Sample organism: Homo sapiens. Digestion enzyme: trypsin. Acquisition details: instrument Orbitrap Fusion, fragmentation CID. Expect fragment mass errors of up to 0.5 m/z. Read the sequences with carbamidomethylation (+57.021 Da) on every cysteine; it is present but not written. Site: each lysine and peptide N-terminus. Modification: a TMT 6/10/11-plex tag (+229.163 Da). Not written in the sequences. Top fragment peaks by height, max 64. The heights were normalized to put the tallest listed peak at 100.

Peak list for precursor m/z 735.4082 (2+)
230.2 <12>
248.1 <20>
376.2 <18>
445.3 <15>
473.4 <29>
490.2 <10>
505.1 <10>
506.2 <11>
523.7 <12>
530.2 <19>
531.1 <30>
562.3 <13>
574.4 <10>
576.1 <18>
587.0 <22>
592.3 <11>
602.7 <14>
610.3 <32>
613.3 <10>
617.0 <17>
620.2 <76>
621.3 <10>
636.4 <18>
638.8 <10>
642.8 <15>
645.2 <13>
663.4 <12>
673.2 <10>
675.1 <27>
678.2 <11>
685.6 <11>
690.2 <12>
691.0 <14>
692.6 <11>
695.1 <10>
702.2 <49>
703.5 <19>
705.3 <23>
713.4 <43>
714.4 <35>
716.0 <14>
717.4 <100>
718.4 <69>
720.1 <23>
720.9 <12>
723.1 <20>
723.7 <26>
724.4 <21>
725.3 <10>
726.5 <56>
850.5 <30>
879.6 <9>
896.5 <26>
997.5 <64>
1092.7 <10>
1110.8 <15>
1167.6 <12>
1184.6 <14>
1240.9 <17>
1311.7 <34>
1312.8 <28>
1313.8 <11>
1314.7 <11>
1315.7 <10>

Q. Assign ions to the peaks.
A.
y5: 574.4
y7: 850.5
b3: 620.2
b5: 896.5
b7: 1110.8
b8: 1167.6
b7-H2O: 1092.7
a2: 445.3
a4: 705.3
y4 or b2: 473.4
a3 or y9++: 592.3
y8 or b6: 997.5
precursor-H2O++: 726.5
b3 iso1: 621.3

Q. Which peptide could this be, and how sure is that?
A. GWFLYTLGQR
Chance of being right: 99%